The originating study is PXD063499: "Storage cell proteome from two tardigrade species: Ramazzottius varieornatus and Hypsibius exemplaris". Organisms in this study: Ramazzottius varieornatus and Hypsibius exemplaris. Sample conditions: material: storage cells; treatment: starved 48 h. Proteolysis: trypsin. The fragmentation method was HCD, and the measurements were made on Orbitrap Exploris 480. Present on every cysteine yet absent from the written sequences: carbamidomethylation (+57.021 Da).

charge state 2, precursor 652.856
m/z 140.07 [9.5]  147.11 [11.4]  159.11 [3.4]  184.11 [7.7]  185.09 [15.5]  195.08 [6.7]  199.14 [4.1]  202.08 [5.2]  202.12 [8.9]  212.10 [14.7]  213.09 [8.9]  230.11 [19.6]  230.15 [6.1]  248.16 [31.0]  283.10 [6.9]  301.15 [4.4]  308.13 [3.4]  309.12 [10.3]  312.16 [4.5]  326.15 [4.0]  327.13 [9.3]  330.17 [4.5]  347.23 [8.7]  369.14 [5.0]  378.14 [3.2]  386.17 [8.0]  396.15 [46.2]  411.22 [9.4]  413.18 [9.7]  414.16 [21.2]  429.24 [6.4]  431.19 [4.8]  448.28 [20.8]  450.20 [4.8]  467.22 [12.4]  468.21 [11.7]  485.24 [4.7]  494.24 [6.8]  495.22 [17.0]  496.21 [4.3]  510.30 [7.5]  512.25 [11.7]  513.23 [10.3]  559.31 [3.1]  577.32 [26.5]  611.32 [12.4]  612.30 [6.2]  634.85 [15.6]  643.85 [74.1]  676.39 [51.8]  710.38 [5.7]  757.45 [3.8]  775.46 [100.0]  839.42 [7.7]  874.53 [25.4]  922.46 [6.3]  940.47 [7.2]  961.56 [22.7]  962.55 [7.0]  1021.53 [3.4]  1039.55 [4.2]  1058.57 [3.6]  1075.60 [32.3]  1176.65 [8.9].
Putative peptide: QTNSVVVETVTK [99%]
Modified residues: none
Chemical formula: C55H97N15O21
Monoisotopic mass: 1303.6983 Da
Share of listed intensity explained: 72%
Backbone bonds with an ion: 11 of 11
Neutral mass: 1303.697 Da
Peak annotations:
y1	147.11
int(VV)	199.14
int(NS)	202.08
a2	202.12
b2-H2O	212.10
b2-NH3	213.09
b2	230.11
y2-H2O	230.15
y2	248.16
int(NSV)	301.15
int(VET-H2O)	312.16
b3-H2O	326.15
b3-NH3	327.13
int(VET)	330.17
y3	347.23
b4-H2O	413.18
b4-NH3	414.16
int(VVET)	429.24
b4	431.19
y4	448.28
b5-H2O	512.25
b5-NH3	513.23
y5-H2O	559.31
y5	577.32
b6-H2O	611.32
b6-NH3	612.30
precursor-H2O^2	643.85
y6	676.39
b7-H2O	710.38
y7-H2O	757.45
y7	775.46
y8	874.53
b9-H2O	940.47
y9	961.56
b10-H2O	1039.55
y10-NH3	1058.57
y10	1075.60
y11	1176.65